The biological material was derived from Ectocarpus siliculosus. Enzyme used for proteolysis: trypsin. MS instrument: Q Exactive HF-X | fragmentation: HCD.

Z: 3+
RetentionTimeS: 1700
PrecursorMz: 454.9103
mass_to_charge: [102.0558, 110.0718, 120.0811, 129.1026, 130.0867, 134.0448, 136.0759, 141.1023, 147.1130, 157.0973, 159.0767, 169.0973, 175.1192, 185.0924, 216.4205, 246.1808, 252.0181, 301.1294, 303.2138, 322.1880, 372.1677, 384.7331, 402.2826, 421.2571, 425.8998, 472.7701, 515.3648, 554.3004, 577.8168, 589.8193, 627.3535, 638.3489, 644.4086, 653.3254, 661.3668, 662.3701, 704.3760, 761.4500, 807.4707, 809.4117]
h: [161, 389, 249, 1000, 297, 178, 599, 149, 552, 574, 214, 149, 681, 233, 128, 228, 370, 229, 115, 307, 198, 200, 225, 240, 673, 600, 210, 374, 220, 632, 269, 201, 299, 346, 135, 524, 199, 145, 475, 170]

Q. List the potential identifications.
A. SPAYHYEIVKR
Probability: 0.99

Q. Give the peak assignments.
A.
y1 175.1192
y2 303.2138
y3 402.2826
y4 515.3648
y5 644.4086
y6 807.4707
y7++ 472.7701
y8++ 554.3004
y9++ 589.8193
y10++ 638.3489
y10+++ 425.8998
b2 185.0924
a2 157.0973
int(PA-CO) 141.1023
int(PA) 169.0973
int(YH) 301.1294
int(AYH) 372.1677
immonium E 102.0558
immonium H 110.0718
immonium Y 136.0759